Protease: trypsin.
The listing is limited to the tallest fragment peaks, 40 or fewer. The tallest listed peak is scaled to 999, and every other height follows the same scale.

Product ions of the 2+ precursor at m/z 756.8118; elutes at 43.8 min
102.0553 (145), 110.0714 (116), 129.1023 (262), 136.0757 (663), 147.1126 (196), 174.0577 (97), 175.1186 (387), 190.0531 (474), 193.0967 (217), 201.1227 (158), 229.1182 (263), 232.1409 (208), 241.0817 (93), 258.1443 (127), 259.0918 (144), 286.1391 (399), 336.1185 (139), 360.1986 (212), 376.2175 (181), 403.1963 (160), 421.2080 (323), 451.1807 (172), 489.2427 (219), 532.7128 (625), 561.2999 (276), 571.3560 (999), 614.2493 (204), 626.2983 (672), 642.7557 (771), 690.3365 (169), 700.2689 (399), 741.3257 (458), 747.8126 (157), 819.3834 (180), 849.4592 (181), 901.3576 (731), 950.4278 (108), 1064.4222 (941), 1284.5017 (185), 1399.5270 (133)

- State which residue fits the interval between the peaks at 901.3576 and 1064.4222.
  With a residue mass of 163.0633, tyrosine (Y) matches the gap of 163.0646.

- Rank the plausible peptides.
  LDGYYC(cam)DHEQGR (confidence 99%)

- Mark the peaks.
  m/z 175.1186: y1
m/z 232.1409: y2
m/z 360.1986: y3
m/z 489.2427: y4
m/z 626.2983: y5
m/z 741.3257: y6
m/z 901.3576: y7
m/z 451.1807: y7²⁺
m/z 1064.4222: y8
m/z 532.7128: y8²⁺
m/z 614.2493: y9²⁺
m/z 1284.5017: y10
m/z 642.7557: y10²⁺
m/z 1399.5270: y11
m/z 700.2689: y11²⁺
m/z 229.1182: b2
m/z 286.1391: b3
m/z 201.1227: a2
m/z 258.1443: a3
m/z 747.8126: precursor-H2O²⁺
m/z 336.1185: DGY internal
m/z 102.0553: immonium E
m/z 110.0714: immonium H
m/z 136.0757: immonium Y

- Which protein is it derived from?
  Disintegrin and metalloproteinase domain-containing protein 11 (Adam11, Q9R1V4), residues 534 to 545.

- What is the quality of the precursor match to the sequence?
  The error is -0.6 ppm, given a calculated m/z of 756.8122.

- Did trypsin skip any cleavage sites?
  Count: 0.

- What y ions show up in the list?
  y1, y2, y3, y4, y5, y6, y7, y8, y9, y10 and y11.